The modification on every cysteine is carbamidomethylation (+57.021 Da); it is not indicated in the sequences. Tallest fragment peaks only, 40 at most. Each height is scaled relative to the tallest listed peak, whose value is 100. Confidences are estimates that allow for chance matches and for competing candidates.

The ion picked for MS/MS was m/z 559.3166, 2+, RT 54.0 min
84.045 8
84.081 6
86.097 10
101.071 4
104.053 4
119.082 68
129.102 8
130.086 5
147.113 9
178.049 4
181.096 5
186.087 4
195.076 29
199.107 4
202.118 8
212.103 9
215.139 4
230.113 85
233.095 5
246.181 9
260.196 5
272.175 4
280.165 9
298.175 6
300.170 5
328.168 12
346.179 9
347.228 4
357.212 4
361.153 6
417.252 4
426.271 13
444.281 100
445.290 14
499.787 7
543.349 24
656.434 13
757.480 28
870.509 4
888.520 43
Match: TQMTIVPTVK, probability 0.99
Intensity explained: 77%
Bonds covered: 8 of 9
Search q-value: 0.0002
Protein: beta-galactosidase (PBR_1965, D8DWD5)
Location: 554-563
Taxon: Segatella baroniae
Ions assigned: 147.113 is y1, 246.181 is y2, 347.228 is y3, 444.281 is y4, 543.349 is y5, 272.175 is y5++, 656.434 is y6, 757.480 is y7, 888.520 is y8, 230.113 is b2, 361.153 is b3, 129.102 is y1-H2O, 130.086 is y1-NH3, 426.271 is y4-H2O, 870.509 is y8-H2O, 499.787 is y9-H2O++, 212.103 is b2-H2O, 202.118 is a2, 181.096 is internal PT-H2O, 199.107 is internal PT, 215.139 is internal TI, 233.095 is internal MT, 280.165 is internal VPT-H2O, 298.175 is internal VPT, 328.168 is internal MTI-H2O, 346.179 is internal MTI, 84.045 is Q-NH3 immonium, 84.081 is K-NH3 immonium, 86.097 is L/I immonium, 101.071 is Q immonium, 104.053 is M immonium

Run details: Sample organism: Segatella baroniae B14. Sample details: strain: B14; material: cells; medium: M2-B. Digestion was done with trypsin. MS/MS on Q Exactive HF, fragmentation by HCD.